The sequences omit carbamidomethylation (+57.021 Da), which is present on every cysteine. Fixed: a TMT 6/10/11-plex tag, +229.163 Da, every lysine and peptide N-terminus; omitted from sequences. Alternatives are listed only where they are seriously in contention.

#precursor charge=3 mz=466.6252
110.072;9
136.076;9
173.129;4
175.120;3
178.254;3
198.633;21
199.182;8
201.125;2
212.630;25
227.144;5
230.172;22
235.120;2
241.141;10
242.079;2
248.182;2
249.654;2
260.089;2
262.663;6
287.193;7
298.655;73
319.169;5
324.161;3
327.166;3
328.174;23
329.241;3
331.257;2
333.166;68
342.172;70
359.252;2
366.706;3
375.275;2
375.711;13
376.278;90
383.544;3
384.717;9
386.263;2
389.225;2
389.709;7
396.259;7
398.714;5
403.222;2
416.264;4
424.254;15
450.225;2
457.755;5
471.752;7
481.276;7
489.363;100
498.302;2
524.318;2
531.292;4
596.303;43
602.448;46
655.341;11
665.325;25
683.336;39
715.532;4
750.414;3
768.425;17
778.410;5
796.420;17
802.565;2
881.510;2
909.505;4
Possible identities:
  GHGDSLLIK [confident]
Precursor mass error: +6.7 ppm; Bonds covered: 8 of 8; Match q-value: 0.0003; From protein: Glutamate-1-semialdehyde 2,1-aminomutase (hemL, B8G2L6); Position in protein: 148-156; Peptide ends: one end was not made by the enzyme; Order not fixed by the main ion series: none
Peaks accounted for:
| m/z | ion |
|---|---|
| 110.072 | immonium H |
| 173.129 | internal-SL-CO |
| 201.125 | internal-SL |
| 212.630 | b_2(2+) |
| 230.172 | tag ion |
| 241.141 | b_3(2+) |
| 242.079 | internal-GDS-H2O |
| 260.089 | internal-GDS |
| 287.193 | b_1 |
| 298.655 | b_4(2+) |
| 333.166 | b_5-H2O(2+) |
| 342.172 | b_5(2+) |
| 359.252 | y_1-NH3 |
| 376.278 | y_1 |
| 389.709 | b_6-H2O(2+) |
| 396.259 | a_2 |
| 398.714 | b_6(2+) |
| 424.254 | b_2 |
| 481.276 | b_3 |
| 489.363 | y_2 |
| 596.303 | b_4 |
| 602.448 | y_3 |
| 655.341 | a_5 |
| 665.325 | b_5-H2O |
| 683.336 | b_5 |
| 715.532 | y_4 |
| 768.425 | a_6 |
| 778.410 | b_6-H2O |
| 796.420 | b_6 |
| 802.565 | y_5 |
| 881.510 | a_7 |
| 909.505 | b_7 |

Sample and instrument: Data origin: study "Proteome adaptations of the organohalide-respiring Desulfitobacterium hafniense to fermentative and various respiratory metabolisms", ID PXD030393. Organism(s): Desulfitobacterium hafniense DCB-2. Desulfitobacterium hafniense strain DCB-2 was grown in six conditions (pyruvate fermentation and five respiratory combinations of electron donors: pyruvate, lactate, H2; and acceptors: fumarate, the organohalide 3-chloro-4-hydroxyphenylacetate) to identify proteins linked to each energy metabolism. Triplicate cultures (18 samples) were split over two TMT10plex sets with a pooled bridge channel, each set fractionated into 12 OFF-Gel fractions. Sample conditions: strain: DCB-2; material: cells; extract: OFF-Gel peptide fraction; fraction: 09. Digest: trypsin. Instrument used: Orbitrap Fusion Lumos. Fragmentation used: HCD.